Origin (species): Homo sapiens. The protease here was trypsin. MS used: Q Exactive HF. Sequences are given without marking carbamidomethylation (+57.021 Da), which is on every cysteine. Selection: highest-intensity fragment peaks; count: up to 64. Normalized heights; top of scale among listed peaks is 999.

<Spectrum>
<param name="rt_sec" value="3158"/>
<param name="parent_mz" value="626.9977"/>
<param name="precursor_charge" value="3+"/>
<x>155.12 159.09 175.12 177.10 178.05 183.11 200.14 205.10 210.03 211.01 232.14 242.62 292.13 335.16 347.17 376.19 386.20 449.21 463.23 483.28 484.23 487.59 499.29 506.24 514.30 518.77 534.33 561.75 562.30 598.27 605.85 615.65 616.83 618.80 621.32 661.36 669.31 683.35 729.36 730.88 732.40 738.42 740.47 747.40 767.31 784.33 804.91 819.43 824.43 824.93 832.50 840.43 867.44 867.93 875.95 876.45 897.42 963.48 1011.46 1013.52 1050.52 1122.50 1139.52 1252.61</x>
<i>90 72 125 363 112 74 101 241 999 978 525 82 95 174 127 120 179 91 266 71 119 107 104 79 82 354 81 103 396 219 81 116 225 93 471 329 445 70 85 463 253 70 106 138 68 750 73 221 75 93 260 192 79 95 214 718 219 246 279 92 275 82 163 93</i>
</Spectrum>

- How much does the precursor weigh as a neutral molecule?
  The m/z less the proton mass (1.00728), all multiplied by 3, is 1877.971 Da.

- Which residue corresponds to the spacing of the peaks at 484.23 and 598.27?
  A gap of 114.04 fits asparagine (N), residue mass 114.04.

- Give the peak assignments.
  175.12,y1 +R
232.14,y2 +G
347.17,y3 +D
484.23,y4 +H
242.62,y4++
598.27,y5 +N
669.31,y6 +A
335.16,y6++
784.33,y7 +D
897.42,y8 +L
449.21,y8++
1011.46,y9 +N
506.24,y9++
1139.52,y10 +Q
1252.61,y11 +I
683.35,y12++ +L
747.40,y13++ +K
804.91,y14++ +D
840.43,y15++ +A
875.95,y16++ +A
200.14,b2 +KA
386.20,b4 +AD
514.30,b5 +K
740.47,b7 +LI
605.85,b11++
824.43,b15++
767.31,y7-NH3
1122.50,y10-NH3
561.75,y10-NH3++
867.44,y16-NH3++
183.11,b2-NH3
483.28,b9-NH3++
621.32,prec-NH3+++
824.93,b15++ iso1
867.93,y16-NH3++ iso1

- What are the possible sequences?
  {"KAADKLIQNLDANHDGR": 0.99}

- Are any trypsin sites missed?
  2, C-terminal to K1 and K5.

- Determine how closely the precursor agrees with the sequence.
  Computed m/z 626.9975, giving +0.3 ppm error.

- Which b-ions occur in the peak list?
  b2, b4, b5, b7, b11 and b15.

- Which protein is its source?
  Protein S100-A16 (S100A16, Q96FQ6), residues 57 to 73.